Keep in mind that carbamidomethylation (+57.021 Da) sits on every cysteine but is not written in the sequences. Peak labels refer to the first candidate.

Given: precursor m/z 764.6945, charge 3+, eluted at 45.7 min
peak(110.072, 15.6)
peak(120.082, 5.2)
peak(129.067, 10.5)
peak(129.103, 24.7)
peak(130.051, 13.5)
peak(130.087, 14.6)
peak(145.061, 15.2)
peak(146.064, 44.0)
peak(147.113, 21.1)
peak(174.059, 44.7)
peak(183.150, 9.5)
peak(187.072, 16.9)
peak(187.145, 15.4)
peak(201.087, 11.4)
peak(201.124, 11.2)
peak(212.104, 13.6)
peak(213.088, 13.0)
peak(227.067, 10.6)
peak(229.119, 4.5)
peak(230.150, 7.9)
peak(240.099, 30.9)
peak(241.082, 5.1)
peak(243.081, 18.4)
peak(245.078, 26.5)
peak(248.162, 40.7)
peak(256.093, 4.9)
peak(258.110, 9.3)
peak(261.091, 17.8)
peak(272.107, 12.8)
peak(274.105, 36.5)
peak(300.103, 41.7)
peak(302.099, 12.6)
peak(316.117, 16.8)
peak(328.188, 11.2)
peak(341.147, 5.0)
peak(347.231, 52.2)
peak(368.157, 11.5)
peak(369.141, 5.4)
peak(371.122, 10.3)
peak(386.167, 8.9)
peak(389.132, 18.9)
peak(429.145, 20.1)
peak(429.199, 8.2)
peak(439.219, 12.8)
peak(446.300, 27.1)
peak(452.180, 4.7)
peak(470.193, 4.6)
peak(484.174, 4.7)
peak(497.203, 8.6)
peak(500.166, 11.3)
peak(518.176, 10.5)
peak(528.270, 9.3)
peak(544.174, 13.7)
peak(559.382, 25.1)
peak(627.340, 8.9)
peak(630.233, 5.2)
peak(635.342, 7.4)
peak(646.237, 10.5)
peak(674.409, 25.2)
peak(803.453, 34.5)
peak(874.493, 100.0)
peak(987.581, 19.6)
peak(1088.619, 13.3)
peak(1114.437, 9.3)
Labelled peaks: {"y1": 147.113, "y2": 248.162, "y3": 347.231, "y4": 446.300, "y5": 559.382, "y6": 674.409, "y7": 803.453, "y8": 874.493, "y9": 987.581, "y10": 1088.619, "b1": 174.059, "b2": 261.091, "y1-H2O": 129.103, "y1-NH3": 130.087, "y2-H2O": 230.150, "b2-H2O": 243.081, "b3-H2O": 300.103, "b4-H2O": 429.145, "b5-H2O": 544.174, "a1": 146.064, "internal-SG": 145.061, "internal-GE": 187.072, "internal-AE": 201.087, "internal-VT": 201.124, "internal-ED-H2O": 227.067, "internal-DL": 229.119, "internal-EQ-H2O": 240.099, "internal-ED": 245.078, "internal-SGE-H2O": 256.093, "internal-EQ": 258.110, "internal-SGE": 274.105, "internal-GED": 302.099, "internal-AED": 316.117, "internal-DLV": 328.188, "internal-EQQ-H2O": 368.157, "internal-EQQ": 386.167, "internal-SGED": 389.132, "internal-IAED": 429.199}
Match: [+42.0106]-MSGEDEQQEQTIAEDLVVTK [confident, 99%]
Mods: acetylation on the N-terminus
Chemical formula: C94H154N24O40S
Matched intensity: 78%
Cleavages seen: 12 of 19
Protein match: Proliferation-associated protein 2G4 (PA2G4, Q9UQ80)

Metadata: The analysed material came from Homo sapiens. The proteins underwent trypsin digestion. Ions fragmented via HCD.